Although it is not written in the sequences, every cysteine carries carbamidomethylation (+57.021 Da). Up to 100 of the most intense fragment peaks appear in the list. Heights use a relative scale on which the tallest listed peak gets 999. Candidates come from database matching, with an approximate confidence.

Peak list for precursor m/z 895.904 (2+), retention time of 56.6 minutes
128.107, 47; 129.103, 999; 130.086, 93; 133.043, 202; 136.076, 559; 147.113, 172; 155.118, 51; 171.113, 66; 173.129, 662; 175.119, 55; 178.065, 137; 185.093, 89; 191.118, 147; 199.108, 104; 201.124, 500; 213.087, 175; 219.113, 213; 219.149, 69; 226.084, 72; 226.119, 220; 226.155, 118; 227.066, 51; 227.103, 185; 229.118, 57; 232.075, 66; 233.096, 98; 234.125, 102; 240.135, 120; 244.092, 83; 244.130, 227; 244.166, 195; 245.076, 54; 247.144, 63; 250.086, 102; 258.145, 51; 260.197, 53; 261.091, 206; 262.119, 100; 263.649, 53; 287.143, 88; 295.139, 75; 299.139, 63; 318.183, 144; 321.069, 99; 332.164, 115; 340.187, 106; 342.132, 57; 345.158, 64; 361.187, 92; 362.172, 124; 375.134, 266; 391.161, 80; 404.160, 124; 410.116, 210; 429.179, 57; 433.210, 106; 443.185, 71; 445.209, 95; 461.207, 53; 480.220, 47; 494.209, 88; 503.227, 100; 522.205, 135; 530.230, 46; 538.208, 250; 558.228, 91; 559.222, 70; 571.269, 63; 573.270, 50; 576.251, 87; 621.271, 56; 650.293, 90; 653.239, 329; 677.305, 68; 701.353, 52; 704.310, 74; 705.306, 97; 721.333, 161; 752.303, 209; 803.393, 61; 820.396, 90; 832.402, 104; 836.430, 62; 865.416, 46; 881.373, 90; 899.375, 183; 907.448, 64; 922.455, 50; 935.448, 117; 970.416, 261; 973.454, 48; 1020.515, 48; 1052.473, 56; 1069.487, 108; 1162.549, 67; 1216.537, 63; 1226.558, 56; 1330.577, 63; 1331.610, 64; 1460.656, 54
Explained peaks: 173.129: a2, 201.124: b2, 653.239: y5, 375.134: internal MEN, 970.416: y8, 538.208: y4, 410.116: y3, 752.303: y6, 133.043: Imm-C(cam), 899.375: y7, 318.183: internal FVA, 522.205: internal MENF, 404.160: internal DKC, 362.172: internal FVD, 332.164: b3, 1069.487: y9, 433.210: a4, 250.086: y2, 503.227: internal VDKC, 361.187: internal NFV, 558.228: b5-NH3, 881.373: y7-H2O, 391.161: internal ENF, 704.310: b6-H2O, 232.075: y2-H2O, 1216.537: y10, 1330.577: y11, 461.207: b4
Ranked matches: {"TVMENFVAFVDKCCA": "very strong, 99%"}
Calculated mass: 1789.7837 Da
Share of listed intensity explained: 38%
From protein: Albumin (ALB, P02769)
Residues: 569-583
Species: Bos taurus
Neutral mass: 1789.793 Da
Residues the ladder does not order: T1-V2, C14-A15

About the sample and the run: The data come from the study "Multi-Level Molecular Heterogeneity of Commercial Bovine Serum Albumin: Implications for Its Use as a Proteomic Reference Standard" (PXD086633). In terms of species, the sample is from Bos taurus. Conditions of this sample: material: commercial serum albumin preparation; commercial source: VWR; extract: reduced, carbamidomethylated, trypsin digest. Proteins were subjected to digestion with trypsin. The peptide ions were fragmented by HCD; the mass spectrometer was Q Exactive.